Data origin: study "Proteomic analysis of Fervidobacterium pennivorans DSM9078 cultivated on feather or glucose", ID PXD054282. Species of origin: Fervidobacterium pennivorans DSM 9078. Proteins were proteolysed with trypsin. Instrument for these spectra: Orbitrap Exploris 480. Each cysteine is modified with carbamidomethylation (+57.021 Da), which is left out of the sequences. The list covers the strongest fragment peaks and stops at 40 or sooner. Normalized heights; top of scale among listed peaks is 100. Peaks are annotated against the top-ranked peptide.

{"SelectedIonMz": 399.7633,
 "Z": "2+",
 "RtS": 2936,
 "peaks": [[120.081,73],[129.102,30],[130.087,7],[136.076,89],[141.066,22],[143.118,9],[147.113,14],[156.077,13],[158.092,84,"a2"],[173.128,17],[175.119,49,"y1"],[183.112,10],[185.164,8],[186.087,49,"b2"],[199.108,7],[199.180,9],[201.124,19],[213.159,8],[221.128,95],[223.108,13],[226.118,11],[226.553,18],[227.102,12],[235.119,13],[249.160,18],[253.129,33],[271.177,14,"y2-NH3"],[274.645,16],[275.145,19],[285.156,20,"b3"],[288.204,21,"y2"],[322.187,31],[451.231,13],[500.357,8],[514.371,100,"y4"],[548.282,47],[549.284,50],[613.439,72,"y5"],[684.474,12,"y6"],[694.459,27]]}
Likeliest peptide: NAVLILR
Confidence in the match: high, 99%
Competing matches: none found
Modified residues: none | Molecular formula: C36H67N11O9 | Error: -0.3 ppm | Share of listed intensity explained: 36% | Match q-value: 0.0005 | Protein match: Transcriptional regulator (Ferpe_2047, H9UF01) | Protein positions: 323-329 | Species: Fervidobacterium pennivorans | Order taken from the database: none